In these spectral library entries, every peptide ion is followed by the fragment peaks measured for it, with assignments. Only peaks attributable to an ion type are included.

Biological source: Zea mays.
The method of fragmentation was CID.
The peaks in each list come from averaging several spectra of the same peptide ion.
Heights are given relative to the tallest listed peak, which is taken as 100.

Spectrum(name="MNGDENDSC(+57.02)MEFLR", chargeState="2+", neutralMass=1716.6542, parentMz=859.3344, ions=[
    (288.197,20,"y2"),
    (418.133,30,"b4"),
    (419.129,12,"b4 13C"),
    (435.263,40,"y3"),
    (530.140,15,"b5-NH3"),
    (547.171,38,"b5"),
    (564.303,36,"y4"),
    (661.219,15,"b6"),
    (695.341,27,"y5"),
    (736.781,32,"y12++"),
    (737.284,32,"y12++ 13C"),
    (759.210,27,"b7-NH3"),
    (776.241,26,"b7"),
    (793.805,35,"y13++"),
    (850.319,58,"p-H2O++"),
    (850.810,100,"p-NH3++"),
    (855.373,35,"y6"),
    (863.273,15,"b8"),
    (942.402,53,"y7"),
    (1057.428,36,"y8"),
    (1154.340,8,"b10"),
    (1171.467,31,"y9"),
    (1300.519,19,"y10")
])
Reliability: confident, 99%